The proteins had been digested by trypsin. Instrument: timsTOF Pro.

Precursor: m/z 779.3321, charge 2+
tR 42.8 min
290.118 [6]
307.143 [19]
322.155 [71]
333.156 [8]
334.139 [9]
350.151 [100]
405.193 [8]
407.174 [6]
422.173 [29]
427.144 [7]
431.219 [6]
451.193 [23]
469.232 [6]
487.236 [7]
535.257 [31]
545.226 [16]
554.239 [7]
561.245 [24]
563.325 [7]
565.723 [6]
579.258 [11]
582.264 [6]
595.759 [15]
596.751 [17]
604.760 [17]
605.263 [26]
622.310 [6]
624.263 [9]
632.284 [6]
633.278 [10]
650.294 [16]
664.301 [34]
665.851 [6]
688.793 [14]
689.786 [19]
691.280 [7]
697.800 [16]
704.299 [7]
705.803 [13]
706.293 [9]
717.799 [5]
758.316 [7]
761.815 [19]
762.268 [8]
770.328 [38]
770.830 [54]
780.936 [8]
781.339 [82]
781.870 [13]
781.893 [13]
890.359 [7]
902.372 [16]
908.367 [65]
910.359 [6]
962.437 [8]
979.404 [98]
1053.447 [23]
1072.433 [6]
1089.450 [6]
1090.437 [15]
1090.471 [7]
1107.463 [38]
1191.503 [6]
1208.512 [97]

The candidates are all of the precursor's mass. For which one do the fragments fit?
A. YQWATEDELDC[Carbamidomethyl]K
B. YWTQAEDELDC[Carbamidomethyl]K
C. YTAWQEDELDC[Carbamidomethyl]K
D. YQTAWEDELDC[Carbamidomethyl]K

Final answer: B, YWTQAEDELDC[Carbamidomethyl]K.

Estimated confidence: secure
Matched peaks:
* 290.12 = y2-NH3
* 307.14 = y2
* 322.16 = a2
* 350.15 = b2
* 422.17 = y3
* 451.19 = b3
* 535.26 = y4
* 545.23 = y9-H2O++
* 554.24 = y9++
* 561.25 = b4-H2O
* 579.26 = b4
* 595.76 = y10-H2O++
* 604.76 = y10++
* 632.28 = b5-H2O
* 650.29 = b5
* 664.30 = y5
* 688.79 = y11-H2O++
* 697.80 = y11++
* 770.33 = precursor-H2O++
* 770.83 = precursor-H2O++ iso1
* 890.36 = y7-H2O
* 908.37 = y7
* 979.40 = y8
* 1089.45 = y9-H2O
* 1090.44 = y9-NH3
* 1107.46 = y9
* 1208.51 = y10